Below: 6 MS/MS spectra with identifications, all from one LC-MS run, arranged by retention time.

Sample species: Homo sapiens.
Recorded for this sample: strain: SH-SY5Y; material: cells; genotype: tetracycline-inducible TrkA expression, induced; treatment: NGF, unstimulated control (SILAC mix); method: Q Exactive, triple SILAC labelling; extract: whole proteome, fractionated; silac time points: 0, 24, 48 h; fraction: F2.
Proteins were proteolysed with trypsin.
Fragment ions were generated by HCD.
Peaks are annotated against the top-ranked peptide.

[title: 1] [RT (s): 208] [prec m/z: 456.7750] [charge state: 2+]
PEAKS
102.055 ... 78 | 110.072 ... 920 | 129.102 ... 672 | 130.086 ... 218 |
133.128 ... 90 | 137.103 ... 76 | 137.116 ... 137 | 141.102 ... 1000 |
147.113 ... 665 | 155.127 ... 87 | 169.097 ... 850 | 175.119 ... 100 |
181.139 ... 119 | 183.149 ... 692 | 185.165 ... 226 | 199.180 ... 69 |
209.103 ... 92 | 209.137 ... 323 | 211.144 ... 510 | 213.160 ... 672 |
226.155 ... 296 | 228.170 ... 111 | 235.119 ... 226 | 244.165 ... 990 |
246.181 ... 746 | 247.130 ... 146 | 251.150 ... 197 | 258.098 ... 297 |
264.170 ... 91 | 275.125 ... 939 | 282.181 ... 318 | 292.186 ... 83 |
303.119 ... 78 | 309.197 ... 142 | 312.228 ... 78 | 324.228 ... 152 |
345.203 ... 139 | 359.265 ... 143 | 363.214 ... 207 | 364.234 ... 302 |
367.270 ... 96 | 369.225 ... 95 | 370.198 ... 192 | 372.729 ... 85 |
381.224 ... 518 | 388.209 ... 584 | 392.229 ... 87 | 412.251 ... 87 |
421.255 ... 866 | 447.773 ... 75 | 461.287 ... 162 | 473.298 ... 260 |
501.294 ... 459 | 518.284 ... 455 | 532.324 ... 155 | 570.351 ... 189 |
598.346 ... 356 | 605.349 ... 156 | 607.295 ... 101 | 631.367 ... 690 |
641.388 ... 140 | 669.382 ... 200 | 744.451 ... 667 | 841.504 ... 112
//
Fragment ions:
147.113	y1
244.165	y2
381.224	y3
518.284	y4
631.367	y5
744.451	y6
372.729	y6++
841.504	y7
421.255	y7++
169.097	b2
282.181	b3
532.324	b5
669.382	b6
129.102	y1-H2O
130.086	y1-NH3
226.155	y2-H2O
363.214	y3-H2O
264.170	b3-H2O
141.102	a2
641.388	a6
447.773	prec-H2O++
183.149	int PL-CO
211.144	int PL
235.119	int HP
247.130	int HH-CO
251.150	int LH
275.125	int HH
324.228	int PLL
364.234	int LLH
388.209	int LHH
461.287	int PLLH
501.294	int LLHH
598.346	int PLLHH
110.072	Imm-H
Interpretation: APLLHHPK
Probability: 99%

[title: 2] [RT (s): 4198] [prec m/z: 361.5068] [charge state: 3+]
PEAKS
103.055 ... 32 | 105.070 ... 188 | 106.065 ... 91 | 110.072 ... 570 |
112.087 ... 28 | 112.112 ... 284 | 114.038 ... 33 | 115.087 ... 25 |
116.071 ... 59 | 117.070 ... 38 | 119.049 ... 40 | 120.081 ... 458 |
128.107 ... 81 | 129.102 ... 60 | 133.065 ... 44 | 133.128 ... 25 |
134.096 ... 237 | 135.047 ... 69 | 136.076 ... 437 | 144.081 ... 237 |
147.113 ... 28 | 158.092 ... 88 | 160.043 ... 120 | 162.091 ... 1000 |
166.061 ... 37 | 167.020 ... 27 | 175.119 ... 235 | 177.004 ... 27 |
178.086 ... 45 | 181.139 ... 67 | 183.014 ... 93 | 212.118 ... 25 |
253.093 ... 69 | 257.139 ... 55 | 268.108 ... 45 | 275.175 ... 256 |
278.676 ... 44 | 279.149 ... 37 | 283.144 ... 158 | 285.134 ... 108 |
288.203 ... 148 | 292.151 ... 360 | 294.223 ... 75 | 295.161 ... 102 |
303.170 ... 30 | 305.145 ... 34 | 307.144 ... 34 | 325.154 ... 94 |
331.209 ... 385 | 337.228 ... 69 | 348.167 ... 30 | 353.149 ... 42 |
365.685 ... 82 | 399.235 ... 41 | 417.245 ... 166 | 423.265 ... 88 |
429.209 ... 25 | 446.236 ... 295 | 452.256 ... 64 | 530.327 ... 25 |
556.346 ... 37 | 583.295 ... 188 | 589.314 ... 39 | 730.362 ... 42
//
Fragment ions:
175.119	y1
331.209	y3
446.236	y4
583.295	y5
292.151	y5++
730.362	y6
365.685	y6++
353.149	b2
158.092	y1-NH3
429.209	y4-NH3
283.144	y5-H2O++
162.091	a1
325.154	a2
253.093	int HD
257.139	int FH-CO
285.134	int FH
110.072	Imm-H
112.087	Imm-R-NH3
120.081	Imm-F
136.076	Imm-Y
Interpretation: [Acetyl]-FYFHDGVR
Probability: 99%

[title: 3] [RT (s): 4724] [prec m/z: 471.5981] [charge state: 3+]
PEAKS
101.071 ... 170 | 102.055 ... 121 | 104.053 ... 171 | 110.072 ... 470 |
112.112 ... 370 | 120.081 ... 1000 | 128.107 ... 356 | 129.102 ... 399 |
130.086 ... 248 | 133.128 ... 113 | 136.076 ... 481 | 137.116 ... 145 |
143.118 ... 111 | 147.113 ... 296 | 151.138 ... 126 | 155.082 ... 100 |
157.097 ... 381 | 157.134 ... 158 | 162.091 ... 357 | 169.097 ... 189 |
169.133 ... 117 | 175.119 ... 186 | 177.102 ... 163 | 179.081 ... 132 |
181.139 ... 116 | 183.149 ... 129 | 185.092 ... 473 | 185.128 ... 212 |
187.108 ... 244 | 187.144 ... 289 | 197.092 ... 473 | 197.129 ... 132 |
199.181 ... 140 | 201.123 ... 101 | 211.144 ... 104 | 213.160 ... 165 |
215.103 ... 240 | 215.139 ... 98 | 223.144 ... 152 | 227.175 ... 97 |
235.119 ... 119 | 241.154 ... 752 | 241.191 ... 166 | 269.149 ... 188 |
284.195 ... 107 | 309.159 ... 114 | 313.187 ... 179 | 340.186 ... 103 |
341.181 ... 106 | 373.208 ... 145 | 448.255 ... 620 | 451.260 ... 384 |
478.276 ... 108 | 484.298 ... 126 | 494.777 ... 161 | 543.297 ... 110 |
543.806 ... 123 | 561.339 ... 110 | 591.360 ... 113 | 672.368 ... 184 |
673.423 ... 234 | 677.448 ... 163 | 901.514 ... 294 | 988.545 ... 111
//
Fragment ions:
147.113	y1
448.255	y4
561.339	y5
901.514	y8
451.260	y8++
988.545	y9
494.777	y9++
215.103	b2
129.102	y1-H2O
130.086	y1-NH3
197.092	b2-H2O
187.108	a2
341.181	int PDK
120.081	Imm-F
Interpretation: [Acetyl]-ATLPSPDKLPGFK
Probability: 99%

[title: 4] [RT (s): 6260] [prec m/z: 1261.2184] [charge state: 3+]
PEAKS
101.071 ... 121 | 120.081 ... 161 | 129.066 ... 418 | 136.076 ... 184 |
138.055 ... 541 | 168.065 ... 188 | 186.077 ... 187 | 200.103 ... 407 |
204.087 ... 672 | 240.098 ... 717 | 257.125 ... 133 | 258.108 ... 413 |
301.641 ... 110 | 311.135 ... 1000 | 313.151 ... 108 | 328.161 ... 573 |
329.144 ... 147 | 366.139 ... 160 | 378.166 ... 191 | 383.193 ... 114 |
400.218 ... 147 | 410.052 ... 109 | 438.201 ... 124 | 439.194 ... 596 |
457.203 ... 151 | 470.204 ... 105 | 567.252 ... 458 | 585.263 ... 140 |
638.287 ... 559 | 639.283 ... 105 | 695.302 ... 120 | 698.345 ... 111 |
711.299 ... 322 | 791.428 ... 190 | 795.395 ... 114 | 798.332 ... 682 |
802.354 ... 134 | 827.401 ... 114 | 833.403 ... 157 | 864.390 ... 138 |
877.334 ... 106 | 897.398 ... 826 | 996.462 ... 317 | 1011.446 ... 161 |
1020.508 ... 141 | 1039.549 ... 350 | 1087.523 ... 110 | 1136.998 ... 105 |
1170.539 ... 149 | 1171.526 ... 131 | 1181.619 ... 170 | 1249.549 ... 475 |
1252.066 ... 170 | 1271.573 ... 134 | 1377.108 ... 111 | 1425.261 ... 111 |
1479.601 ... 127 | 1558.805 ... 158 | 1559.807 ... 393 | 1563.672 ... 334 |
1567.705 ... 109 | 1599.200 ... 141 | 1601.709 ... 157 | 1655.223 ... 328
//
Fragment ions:
438.201	y4
567.252	y5
711.299	y7
798.332	y8
897.398	y9
996.462	y10
1170.539	y12
1271.573	y13
1249.549	y24++
1563.672	y30++
1599.200	y31++
258.108	b2
329.144	b3
457.203	b4
585.263	b5
833.403	y9-CH4SO
240.098	b2-H2O
311.135	b3-H2O
439.194	b4-H2O
638.287	b6-H2O
639.283	b6-NH3
695.302	b7-H2O
129.066	int AG
200.103	int QA
257.125	int QQ
328.161	int QAQ
101.071	Imm-Q
120.081	Imm-F
Interpretation: EQAQQAGLDDEVPHGQESDLFSETSSVVSGSEM[Oxidation]SGK
Probability: 90%

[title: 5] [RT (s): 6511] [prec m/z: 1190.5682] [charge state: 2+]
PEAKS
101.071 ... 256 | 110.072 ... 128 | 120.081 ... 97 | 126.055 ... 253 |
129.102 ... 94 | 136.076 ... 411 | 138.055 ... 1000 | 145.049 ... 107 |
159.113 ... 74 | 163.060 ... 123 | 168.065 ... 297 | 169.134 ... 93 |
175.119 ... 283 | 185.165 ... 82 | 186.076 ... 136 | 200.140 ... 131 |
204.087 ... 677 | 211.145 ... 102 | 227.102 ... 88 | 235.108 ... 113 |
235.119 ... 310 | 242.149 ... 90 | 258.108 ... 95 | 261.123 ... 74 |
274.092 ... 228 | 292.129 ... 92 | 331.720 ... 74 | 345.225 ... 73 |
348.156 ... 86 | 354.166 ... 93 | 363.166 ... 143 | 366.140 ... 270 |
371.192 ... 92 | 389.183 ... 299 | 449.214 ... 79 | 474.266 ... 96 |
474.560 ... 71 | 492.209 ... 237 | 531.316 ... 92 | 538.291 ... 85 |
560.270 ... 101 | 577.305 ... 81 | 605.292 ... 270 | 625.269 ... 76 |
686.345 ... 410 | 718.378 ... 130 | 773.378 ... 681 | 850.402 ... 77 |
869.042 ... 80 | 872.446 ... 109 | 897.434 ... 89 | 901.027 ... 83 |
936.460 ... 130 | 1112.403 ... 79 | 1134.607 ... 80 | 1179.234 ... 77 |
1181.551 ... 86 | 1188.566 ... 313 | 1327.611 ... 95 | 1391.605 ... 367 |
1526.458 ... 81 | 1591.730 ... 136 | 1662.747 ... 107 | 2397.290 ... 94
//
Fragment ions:
175.119	y1
345.225	y3
474.266	y4
686.345	y6
773.378	y7
1391.605	y12
1591.730	y14
1662.747	y15
235.108	b2
363.166	b3
492.209	b4
605.292	b5
718.378	b6
1327.611	y12-CH4SO
936.460	y17-NH3++
872.446	b8-H2O
1181.551	prec-H2O++
371.192	int QEL
101.071	Imm-Q
136.076	Imm-Y
Interpretation: AYQELLATVNEM[Oxidation]DISPDEAVR
Probability: 99%

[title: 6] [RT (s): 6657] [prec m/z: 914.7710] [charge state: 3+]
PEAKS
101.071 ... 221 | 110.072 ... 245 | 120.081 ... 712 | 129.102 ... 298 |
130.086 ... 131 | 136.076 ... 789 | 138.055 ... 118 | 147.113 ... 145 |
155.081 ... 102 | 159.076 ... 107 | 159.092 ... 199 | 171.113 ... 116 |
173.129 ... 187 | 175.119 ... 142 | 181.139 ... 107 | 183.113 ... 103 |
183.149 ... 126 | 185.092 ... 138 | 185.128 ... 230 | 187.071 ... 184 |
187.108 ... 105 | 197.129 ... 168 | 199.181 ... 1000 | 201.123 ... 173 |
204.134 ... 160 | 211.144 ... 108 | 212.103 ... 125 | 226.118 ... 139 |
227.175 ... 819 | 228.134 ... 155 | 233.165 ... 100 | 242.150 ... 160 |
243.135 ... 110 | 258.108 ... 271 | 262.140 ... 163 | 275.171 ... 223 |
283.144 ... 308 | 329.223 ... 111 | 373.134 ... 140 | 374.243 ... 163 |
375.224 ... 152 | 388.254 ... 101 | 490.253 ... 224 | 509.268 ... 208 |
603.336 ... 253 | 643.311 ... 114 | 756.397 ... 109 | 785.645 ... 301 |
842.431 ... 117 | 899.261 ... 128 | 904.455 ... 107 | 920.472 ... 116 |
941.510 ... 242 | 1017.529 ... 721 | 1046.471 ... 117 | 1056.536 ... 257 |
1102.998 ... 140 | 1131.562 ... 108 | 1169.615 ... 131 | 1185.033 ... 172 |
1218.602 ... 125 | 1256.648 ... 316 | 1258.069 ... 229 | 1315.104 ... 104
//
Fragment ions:
147.113	y1
262.140	y2
375.224	y3
490.253	y4
603.336	y5
920.472	y8
1017.529	y9
509.268	y9++
1131.562	y10
1218.602	y11
1102.998	y19++
1258.069	y21++
227.175	b2
374.243	b3
129.102	y1-H2O
130.086	y1-NH3
199.181	a2
185.092	int PS
212.103	int NP
258.108	int EQ
373.134	int DEQ
643.311	int PSMVLD
101.071	Imm-Q
120.081	Imm-F
136.076	Imm-Y
Interpretation: ILFYNDEQDKEQSNPSMVLDIDK with an M+1 precursor
Probability: 85%